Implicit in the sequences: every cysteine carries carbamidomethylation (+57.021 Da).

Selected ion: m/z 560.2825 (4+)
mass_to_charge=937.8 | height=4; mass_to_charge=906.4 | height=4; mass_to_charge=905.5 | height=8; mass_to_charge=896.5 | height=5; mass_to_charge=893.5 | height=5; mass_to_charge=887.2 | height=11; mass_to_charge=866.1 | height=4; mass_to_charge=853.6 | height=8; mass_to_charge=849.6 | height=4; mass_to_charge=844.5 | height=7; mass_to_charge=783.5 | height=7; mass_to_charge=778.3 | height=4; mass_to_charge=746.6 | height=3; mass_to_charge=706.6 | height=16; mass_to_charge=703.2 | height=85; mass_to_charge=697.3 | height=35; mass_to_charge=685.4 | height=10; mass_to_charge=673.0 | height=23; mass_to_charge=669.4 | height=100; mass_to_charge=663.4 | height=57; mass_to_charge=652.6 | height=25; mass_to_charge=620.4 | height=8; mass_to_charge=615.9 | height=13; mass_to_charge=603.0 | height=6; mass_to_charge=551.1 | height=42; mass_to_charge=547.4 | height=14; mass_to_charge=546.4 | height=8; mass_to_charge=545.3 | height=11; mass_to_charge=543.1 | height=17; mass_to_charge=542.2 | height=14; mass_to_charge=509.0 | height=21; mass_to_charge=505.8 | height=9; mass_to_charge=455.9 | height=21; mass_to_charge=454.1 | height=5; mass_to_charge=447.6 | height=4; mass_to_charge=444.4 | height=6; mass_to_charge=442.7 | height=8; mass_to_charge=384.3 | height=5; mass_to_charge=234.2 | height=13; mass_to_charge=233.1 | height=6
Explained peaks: 234.2 [y2]; 887.2 [y8]; 444.4 [y8^2]; 509.0 [y9^2]; 615.9 [y11^2]; 673.0 [y12^2]; 866.1 [y15^2]; 620.4 [y16^3]; 703.2 [y18^3]; 233.1 [b2]; 447.6 [b7^2]; 853.6 [b14^2]; 844.5 [b14-H2O^2]; 669.4 [y17^3 or b17^3]
Top hit: MTFKQEENTIEVVRPSDSK, almost certain
Chemical formula: C95H156N26O34S; Explained intensity: 47%; Backbone bonds with an ion: 10 of 18; Protein match: Large ribosomal subunit protein uL6 (rplF, A6QJ77); Position in protein: 41-59; Organism: Staphylococcus aureus; Measured neutral mass: 2237.101 Da; Order taken from the database: Q5-E7, T9-I10, V12-R14, P15-D17, S18-K19

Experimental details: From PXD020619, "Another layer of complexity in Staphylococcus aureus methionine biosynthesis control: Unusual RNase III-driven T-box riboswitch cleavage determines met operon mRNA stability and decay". Derived from Staphylococcus aureus subsp. aureus str. Newman. Experimental condition: strain: Newman; material: cells; medium: chemically defined medium without methionine; treatment: methionine addition after methionine deprivation; dose: 10 mM methionine. Peptides were produced with trypsin as the protease. Fragment tolerance: 0.5 m/z.